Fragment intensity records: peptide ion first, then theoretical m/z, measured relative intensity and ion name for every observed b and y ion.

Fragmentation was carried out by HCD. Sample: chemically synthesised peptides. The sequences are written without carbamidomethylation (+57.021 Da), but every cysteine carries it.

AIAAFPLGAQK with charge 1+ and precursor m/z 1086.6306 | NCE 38
> pk 147.113 68 <y1>
> pk 185.128 323 <b2>
> pk 256.166 1000 <b3>
> pk 275.171 130 <y2>
> pk 327.203 266 <b4>
> pk 346.208 126 <y3>
> pk 403.230 500 <y4>
> pk 474.271 34 <b5>
> pk 516.314 105 <y5>
> pk 571.324 25 <b6>
> pk 613.367 676 <y6>
> pk 760.435 91 <y7>

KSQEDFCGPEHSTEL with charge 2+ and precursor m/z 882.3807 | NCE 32
> pk 216.134 184 <b2>
> pk 261.145 78 <y2>
> pk 344.193 145 <b3>
> pk 362.192 30 <y3>
> pk 473.235 158 <b4>
> pk 586.283 562 <y5>
> pk 588.262 544 <b5>
> pk 658.272 963 <b11^2+>
> pk 701.788 729 <b12^2+>
> pk 735.331 280 <b6>
> pk 752.312 350 <b13^2+>
> pk 812.378 196 <y7>
> pk 816.833 1000 <b14^2+>
> pk 869.400 554 <y8>
> pk 895.361 290 <b7>
> pk 952.383 256 <b8>
> pk 1029.431 326 <y9>
> pk 1176.499 389 <y10>
> pk 1178.478 676 <b10>
> pk 1291.526 196 <y11>
> pk 1315.537 207 <b11>
> pk 1402.569 112 <b12>
> pk 1420.568 106 <y12>
> pk 1548.627 75 <y13>
> pk 1635.659 204 <y14>

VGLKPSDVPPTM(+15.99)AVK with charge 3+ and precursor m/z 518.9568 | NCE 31
> pk 147.113 106 <y1>
> pk 157.097 22 <b2>
> pk 246.181 11 <y2>
> pk 270.181 18 <b3>
> pk 317.218 9 <y3>
> pk 331.681 62 <y6^2+>
> pk 349.198 62 <b7^2+>
> pk 380.207 1000 <y7^2+>
> pk 398.276 43 <b4>
> pk 398.732 8 <b8^2+>
> pk 447.258 11 <b9^2+>
> pk 464.254 21 <y4>
> pk 495.329 11 <b5>
> pk 565.301 38 <y5>
> pk 579.297 12 <y11^2+>
> pk 643.345 18 <y12^2+>
> pk 662.354 554 <y6>
> pk 697.388 671 <b7>
> pk 728.397 20 <y14^2+>
> pk 759.407 490 <y7>
> pk 796.456 546 <b8>
> pk 858.475 12 <y8>
> pk 1157.587 18 <y11>

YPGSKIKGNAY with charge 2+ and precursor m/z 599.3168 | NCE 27
> pk 182.081 33 <y1>
> pk 253.118 39 <y2>
> pk 261.123 78 <b2>
> pk 318.145 23 <b3>
> pk 387.729 3 <b7^2+>
> pk 405.177 24 <b4>
> pk 424.183 11 <y4>
> pk 440.748 4 <y8^2+>
> pk 469.259 111 <y9^2+>
> pk 473.261 53 <b9^2+>
> pk 508.780 343 <b10^2+>
> pk 517.785 1000 <y10^2+>
> pk 533.272 33 <b5>
> pk 552.278 55 <y5>
> pk 646.356 30 <b6>
> pk 665.362 51 <y6>
> pk 774.451 41 <b7>
> pk 793.457 43 <y7>
> pk 831.472 11 <b8>
> pk 880.489 40 <y8>
> pk 937.510 202 <y9>
> pk 945.515 21 <b9>
> pk 1016.552 19 <b10>
> pk 1034.563 65 <y10>

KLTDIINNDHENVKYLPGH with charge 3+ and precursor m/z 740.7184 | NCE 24
> pk 156.077 467 <y1>
> pk 213.098 89 <y2>
> pk 242.186 146 <b2>
> pk 310.151 1000 <y3>
> pk 343.234 56 <b3>
> pk 423.235 101 <y4>
> pk 458.261 147 <b4>
> pk 464.256 37 <y8^2+>
> pk 528.777 60 <y9^2+>
> pk 571.345 107 <b5>
> pk 582.804 84 <b10^2+>
> pk 586.298 100 <y5>
> pk 597.307 280 <y10^2+>
> pk 647.325 151 <b11^2+>
> pk 654.820 30 <y11^2+>
> pk 684.429 73 <b6>
> pk 704.347 108 <b12^2+>
> pk 711.842 35 <y12^2+>
> pk 714.393 112 <y6>
> pk 753.881 182 <b13^2+>
> pk 768.863 203 <y13^2+>
> pk 798.472 25 <b7>
> pk 813.462 29 <y7>
> pk 817.928 109 <b14^2+>
> pk 825.405 259 <y14^2+>
> pk 881.947 216 <y15^2+>
> pk 899.460 111 <b15^2+>
> pk 927.505 60 <y8>
> pk 939.461 135 <y16^2+>
> pk 956.002 539 <b16^2+>
> pk 989.984 568 <y17^2+>
> pk 1004.529 42 <b17^2+>
> pk 1027.542 100 <b9>
> pk 1033.039 237 <b18^2+>
> pk 1046.526 302 <y18^2+>
> pk 1056.547 53 <y9>

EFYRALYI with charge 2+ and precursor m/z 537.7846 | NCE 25
> pk 132.102 755 <y1>
> pk 277.118 68 <b2>
> pk 295.165 773 <y2>
> pk 390.706 58 <b6^2+>
> pk 635.388 67 <y5>
> pk 667.320 87 <b5>
> pk 780.404 1000 <b6>
> pk 798.451 374 <y6>
> pk 943.467 619 <b7>

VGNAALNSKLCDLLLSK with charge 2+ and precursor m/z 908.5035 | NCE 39
> pk 147.113 638 <y1>
> pk 157.097 144 <b2>
> pk 234.145 1000 <y2>
> pk 271.140 737 <b3>
> pk 342.177 291 <b4>
> pk 347.229 424 <y3>
> pk 413.214 247 <b5>
> pk 460.313 180 <y4>
> pk 481.273 146 <y8^2+>
> pk 526.298 70 <b6>
> pk 573.397 133 <y5>
> pk 622.309 29 <b12^2+>
> pk 640.341 24 <b7>
> pk 688.424 104 <y6>
> pk 830.459 152 <y15^2+>
> pk 848.455 176 <y7>
> pk 961.539 140 <y8>
> pk 968.552 61 <b10>
> pk 1089.634 39 <y9>
> pk 1128.583 39 <b11>
> pk 1176.666 103 <y10>
> pk 1243.610 110 <b12>
> pk 1290.709 109 <y11>
> pk 1403.793 29 <y12>
> pk 1474.830 24 <y13>

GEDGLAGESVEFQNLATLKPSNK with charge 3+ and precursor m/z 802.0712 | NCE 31
> pk 147.113 90 <y1>
> pk 187.071 381 <b2>
> pk 261.156 83 <y2>
> pk 302.098 159 <b3>
> pk 348.188 73 <y3>
> pk 359.120 183 <b4>
> pk 429.756 25 <y8^2+>
> pk 445.241 1000 <y4>
> pk 472.204 189 <b5>
> pk 543.241 81 <b6>
> pk 573.336 269 <y5>
> pk 680.883 72 <y12^2+>
> pk 686.420 72 <y6>
> pk 745.404 177 <y13^2+>
> pk 787.467 202 <y7>
> pk 794.938 77 <y14^2+>
> pk 838.454 164 <y15^2+>
> pk 858.504 273 <y8>
> pk 902.976 72 <y16^2+>
> pk 931.486 367 <y17^2+>
> pk 967.005 331 <y18^2+>
> pk 971.588 77 <y9>
> pk 1085.631 135 <y10>
> pk 1109.571 49 <y21^2+>
> pk 1213.690 101 <y11>
> pk 1360.758 113 <y12>
> pk 1489.801 105 <y13>

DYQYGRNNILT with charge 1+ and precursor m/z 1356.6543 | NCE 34
> pk 233.150 5 <y2>
> pk 279.098 69 <b2>
> pk 407.156 229 <b3>
> pk 570.219 84 <b4>
> pk 574.320 5 <y5>
> pk 627.241 43 <b5>
> pk 730.421 34 <y6>
> pk 783.342 221 <b6>
> pk 787.442 68 <y7>
> pk 897.385 84 <b7>
> pk 950.505 54 <y8>
> pk 1011.428 99 <b8>
> pk 1078.564 37 <y9>
> pk 1124.512 74 <b9>
> pk 1237.596 195 <b10>
> pk 1241.627 1000 <y10>

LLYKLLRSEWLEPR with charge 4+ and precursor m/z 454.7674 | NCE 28
> pk 136.589 49 <y2^2+>
> pk 175.119 121 <y1>
> pk 227.175 121 <b2>
> pk 257.653 17 <y4^2+>
> pk 259.670 2 <b4^2+>
> pk 272.172 1000 <y2>
> pk 350.692 3 <y5^2+>
> pk 390.239 18 <b3>
> pk 401.214 317 <y3>
> pk 434.924 36 <b10^3+>
> pk 450.805 8 <b7^2+>
> pk 472.618 2 <b11^3+>
> pk 476.277 28 <y11^3+>
> pk 494.321 6 <b8^2+>
> pk 514.298 111 <y4>
> pk 515.633 5 <b12^3+>
> pk 518.334 10 <b4>
> pk 530.631 123 <y12^3+>
> pk 536.780 12 <y8^2+>
> pk 558.842 152 <b9^2+>
> pk 568.326 127 <y13^3+>
> pk 593.322 50 <y9^2+>
> pk 631.418 10 <b5>
> pk 649.864 137 <y10^2+>
> pk 651.882 245 <b10^2+>
> pk 700.378 8 <y5>
> pk 708.424 78 <b11^2+>
> pk 713.912 80 <y11^2+>
> pk 744.502 6 <b6>
> pk 772.945 5 <b12^2+>
> pk 795.444 17 <y12^2+>
> pk 900.603 8 <b7>
> pk 1116.678 22 <b9>
> pk 1302.757 9 <b10>

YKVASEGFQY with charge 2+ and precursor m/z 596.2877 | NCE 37
> pk 182.081 1000 <y1>
> pk 292.166 456 <b2>
> pk 310.140 164 <y2>
> pk 339.676 18 <b6^2+>
> pk 368.187 22 <b7^2+>
> pk 391.234 310 <b3>
> pk 462.271 202 <b4>
> pk 549.303 57 <b5>
> pk 678.346 81 <b6>
> pk 735.367 408 <b7>
> pk 882.436 121 <b8>
> pk 1010.494 38 <b9>

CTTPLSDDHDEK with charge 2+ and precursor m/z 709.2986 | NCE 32
> pk 147.113 57 <y1>
> pk 262.086 320 <b2>
> pk 276.155 88 <y2>
> pk 363.133 189 <b3>
> pk 391.182 49 <y3>
> pk 528.236 436 <y9^2+>
> pk 528.241 436 <y4>
> pk 578.759 91 <y10^2+>
> pk 643.268 120 <y5>
> pk 758.295 43 <y6>
> pk 845.327 293 <y7>
> pk 958.411 157 <y8>
> pk 1055.464 1000 <y9>
> pk 1142.442 31 <b10>
> pk 1156.512 262 <y10>
> pk 1257.559 31 <y11>

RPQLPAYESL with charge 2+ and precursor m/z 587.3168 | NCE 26
> pk 132.102 169 <y1>
> pk 219.134 644 <y2>
> pk 254.161 23 <b2>
> pk 296.682 21 <b5^2+>
> pk 332.200 20 <b6^2+>
> pk 348.177 50 <y3>
> pk 382.220 36 <b3>
> pk 413.732 87 <b7^2+>
> pk 478.253 334 <b8^2+>
> pk 495.304 229 <b4>
> pk 511.240 25 <y4>
> pk 521.769 224 <b9^2+>
> pk 592.357 11 <b5>
> pk 663.394 491 <b6>
> pk 679.330 96 <y6>
> pk 792.414 9 <y7>
> pk 826.457 547 <b7>
> pk 955.500 1000 <b8>
> pk 1042.532 198 <b9>

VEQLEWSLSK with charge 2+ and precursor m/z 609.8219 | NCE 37
> pk 147.113 402 <y1>
> pk 229.118 774 <b2>
> pk 234.145 953 <y2>
> pk 347.229 413 <y3>
> pk 357.177 351 <b3>
> pk 434.261 1000 <y4>
> pk 470.261 41 <b4>
> pk 620.340 882 <y5>
> pk 749.383 687 <y6>
> pk 862.467 620 <y7>
> pk 990.525 321 <y8>
> pk 1119.568 140 <y9>